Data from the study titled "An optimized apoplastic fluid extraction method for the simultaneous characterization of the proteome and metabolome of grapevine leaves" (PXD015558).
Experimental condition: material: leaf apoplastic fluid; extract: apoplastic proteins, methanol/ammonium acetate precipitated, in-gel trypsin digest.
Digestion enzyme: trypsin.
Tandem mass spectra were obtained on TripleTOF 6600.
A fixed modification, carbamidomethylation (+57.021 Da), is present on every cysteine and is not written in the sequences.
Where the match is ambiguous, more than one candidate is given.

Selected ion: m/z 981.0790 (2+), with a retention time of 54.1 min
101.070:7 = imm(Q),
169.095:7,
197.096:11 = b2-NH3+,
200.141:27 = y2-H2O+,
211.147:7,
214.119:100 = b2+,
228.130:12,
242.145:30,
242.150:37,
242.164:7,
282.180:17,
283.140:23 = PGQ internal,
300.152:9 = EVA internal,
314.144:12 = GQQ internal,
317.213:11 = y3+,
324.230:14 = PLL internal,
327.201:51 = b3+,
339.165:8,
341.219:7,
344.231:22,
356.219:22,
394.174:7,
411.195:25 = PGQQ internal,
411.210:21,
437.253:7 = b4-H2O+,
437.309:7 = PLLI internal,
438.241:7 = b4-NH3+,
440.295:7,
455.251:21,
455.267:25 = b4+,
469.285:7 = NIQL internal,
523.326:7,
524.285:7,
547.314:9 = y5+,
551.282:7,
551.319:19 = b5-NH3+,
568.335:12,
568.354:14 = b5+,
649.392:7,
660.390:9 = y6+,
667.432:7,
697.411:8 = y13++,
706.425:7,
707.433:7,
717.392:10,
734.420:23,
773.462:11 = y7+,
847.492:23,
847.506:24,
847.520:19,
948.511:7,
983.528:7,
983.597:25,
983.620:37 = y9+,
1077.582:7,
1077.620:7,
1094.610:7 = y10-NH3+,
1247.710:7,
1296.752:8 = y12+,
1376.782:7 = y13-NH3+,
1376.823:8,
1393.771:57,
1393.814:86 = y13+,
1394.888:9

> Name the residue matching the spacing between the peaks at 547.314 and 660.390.
The difference is 113.076, which corresponds to leucine or isoleucine (L/I), residue mass 113.084.

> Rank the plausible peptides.
VNIQLPGQQPLLITEVAK
Assignment confidence: 99%
Also possible: none

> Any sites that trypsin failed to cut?
No missed sites.

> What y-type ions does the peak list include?
y3, y5, y6, y7, y9, y12 and y13.

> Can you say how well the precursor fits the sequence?
The computed m/z is 981.0751; the error is therefore +3.9 ppm.